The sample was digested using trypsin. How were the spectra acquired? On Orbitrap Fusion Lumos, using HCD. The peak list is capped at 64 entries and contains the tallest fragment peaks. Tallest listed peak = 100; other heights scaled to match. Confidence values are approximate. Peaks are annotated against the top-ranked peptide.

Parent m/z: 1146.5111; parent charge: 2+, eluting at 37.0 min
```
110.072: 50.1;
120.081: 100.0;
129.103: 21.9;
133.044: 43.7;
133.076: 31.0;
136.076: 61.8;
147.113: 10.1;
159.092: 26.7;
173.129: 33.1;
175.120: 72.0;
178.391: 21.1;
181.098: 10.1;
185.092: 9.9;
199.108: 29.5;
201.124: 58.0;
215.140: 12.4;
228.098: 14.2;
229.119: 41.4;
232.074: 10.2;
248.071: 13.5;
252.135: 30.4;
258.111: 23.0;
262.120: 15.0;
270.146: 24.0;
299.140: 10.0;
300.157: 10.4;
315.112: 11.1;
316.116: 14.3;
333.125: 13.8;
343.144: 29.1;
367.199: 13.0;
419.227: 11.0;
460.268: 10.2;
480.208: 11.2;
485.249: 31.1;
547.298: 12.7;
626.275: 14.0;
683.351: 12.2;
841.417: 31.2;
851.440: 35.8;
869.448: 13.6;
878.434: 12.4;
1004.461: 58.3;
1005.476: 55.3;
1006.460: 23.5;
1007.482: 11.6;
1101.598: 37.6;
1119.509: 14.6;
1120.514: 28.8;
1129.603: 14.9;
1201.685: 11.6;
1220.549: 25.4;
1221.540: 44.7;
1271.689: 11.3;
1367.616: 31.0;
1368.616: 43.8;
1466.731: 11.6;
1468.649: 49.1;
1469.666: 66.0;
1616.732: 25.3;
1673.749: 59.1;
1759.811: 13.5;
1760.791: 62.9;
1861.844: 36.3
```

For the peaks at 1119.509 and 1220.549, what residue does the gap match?
The step is 101.040; threonine (T) has residue mass 101.048 and matches it.

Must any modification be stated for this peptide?
Yes, list carbamidomethylation on C3.

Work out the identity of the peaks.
{"120.081": "immonium F", "133.044": "immonium C(cam)", "136.076": "immonium Y", "159.092": "immonium W", "173.129": "a2", "175.120": "y1", "201.124": "b2", "315.112": "C(cam)AT-H2O internal", "333.125": "C(cam)AT internal", "343.144": "b3-H2O", "460.268": "y3", "547.298": "y4", "841.417": "y6", "1004.461": "y7", "1119.509": "y8", "1220.549": "y9", "1367.616": "y10", "1368.616": "y10 isotope", "1468.649": "y11", "1759.811": "y14"}

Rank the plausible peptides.
LSC(cam)ATSGFTFTDYYMSWVR
Chance of being right: 99%

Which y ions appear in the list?
y1, y3, y4, y6, y7, y8, y9, y10, y11 and y14.